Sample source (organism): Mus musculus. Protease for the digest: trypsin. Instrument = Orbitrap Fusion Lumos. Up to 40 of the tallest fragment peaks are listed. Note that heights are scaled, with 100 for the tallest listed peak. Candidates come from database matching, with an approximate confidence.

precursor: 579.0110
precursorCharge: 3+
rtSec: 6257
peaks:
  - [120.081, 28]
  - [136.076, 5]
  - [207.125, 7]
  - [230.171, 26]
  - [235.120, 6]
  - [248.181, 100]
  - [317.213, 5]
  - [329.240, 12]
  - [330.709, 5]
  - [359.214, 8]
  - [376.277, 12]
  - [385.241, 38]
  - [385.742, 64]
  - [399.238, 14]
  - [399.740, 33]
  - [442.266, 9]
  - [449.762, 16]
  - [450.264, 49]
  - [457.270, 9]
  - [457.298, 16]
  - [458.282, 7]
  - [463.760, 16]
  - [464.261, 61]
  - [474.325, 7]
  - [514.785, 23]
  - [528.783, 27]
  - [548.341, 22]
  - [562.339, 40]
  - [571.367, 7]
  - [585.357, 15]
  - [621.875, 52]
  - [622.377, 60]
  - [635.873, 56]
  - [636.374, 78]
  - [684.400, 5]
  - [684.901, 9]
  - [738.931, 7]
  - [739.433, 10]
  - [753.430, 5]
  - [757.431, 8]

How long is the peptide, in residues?
It has 13 residues.

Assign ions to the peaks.
359.214 b1 +(+229.16)-E; 458.282 b2 +V; 571.367 b3 +L; 757.431 b5 +AD; 457.270 b6^2 +R; 562.339 b8^2 +PL; 635.873 b9^2 +F; 684.400 b10^2 +P; 120.081 immonium F; 230.171 tag ion; 636.374 b9^2 isotope; 684.901 b10^2 isotope

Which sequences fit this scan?
(+229.16)-EVLADRPLFPHVL
P(correct): 98%
Lower-ranked matches: none